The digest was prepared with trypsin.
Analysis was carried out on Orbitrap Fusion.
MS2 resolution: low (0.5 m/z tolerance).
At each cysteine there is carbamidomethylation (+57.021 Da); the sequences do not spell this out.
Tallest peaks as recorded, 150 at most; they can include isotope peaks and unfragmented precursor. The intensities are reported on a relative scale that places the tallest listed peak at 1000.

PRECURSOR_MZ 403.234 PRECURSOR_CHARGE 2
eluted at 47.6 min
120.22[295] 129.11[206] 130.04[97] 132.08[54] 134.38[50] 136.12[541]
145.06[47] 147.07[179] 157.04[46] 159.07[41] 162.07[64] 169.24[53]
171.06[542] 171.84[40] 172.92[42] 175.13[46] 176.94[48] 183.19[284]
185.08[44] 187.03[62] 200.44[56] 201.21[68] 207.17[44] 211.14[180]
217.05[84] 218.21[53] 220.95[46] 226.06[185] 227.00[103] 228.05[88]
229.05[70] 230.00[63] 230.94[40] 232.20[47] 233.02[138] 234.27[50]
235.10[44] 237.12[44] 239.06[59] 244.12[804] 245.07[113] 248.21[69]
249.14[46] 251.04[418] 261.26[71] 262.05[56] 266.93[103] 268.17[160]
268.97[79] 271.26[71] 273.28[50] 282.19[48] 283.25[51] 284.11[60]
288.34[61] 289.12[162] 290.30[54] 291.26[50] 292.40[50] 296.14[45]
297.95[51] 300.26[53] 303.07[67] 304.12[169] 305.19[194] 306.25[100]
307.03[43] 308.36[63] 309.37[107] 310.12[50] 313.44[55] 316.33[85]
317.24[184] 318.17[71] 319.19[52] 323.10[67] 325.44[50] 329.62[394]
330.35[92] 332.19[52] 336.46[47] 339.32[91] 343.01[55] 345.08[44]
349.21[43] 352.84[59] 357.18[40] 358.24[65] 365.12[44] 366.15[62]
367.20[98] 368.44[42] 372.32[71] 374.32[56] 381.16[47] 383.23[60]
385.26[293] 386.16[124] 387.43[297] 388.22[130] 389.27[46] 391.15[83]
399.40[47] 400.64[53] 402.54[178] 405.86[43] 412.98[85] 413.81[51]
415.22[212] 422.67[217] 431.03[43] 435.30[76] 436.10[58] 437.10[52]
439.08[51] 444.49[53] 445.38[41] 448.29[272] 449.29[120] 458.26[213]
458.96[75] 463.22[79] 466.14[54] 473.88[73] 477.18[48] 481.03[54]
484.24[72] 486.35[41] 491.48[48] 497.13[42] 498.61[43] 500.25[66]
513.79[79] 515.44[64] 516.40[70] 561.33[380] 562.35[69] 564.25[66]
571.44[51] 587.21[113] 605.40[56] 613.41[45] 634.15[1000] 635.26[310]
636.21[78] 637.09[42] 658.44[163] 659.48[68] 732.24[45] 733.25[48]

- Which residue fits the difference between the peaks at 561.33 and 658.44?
  The difference is 97.11, which corresponds to proline (P), residue mass 97.05.

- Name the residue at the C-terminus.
  Lysine, K.

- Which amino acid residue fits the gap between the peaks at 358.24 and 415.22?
  The gap amounts to 56.98; the matching residue is glycine (G) at residue mass 57.02.

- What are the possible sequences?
  FPLGFPK
Chance of being right: 99%

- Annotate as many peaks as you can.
  y2 at 244.12, y6 2+ at 329.62, y5 at 561.33, y4 at 448.29, b4 at 415.22, y1-H2O at 129.11, y1 at 147.07, y6 at 658.44, b2 at 245.07, a2 at 217.05, y3 at 391.15, b3 at 358.24

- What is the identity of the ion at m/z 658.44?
  The annotation at m/z 658.44 is y6, which stands for the last 6 residues (PLGFPK), charge 1+.

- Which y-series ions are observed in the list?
  y1, y2, y3, y4, y5 and y6.

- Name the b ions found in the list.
  b2, b3 and b4.

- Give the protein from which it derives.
  DExH-box ATP-dependent RNA helicase DExH10 (HEN2, Q9ZVW2), residues 723 to 729; it is shared, with other genes numbering 1.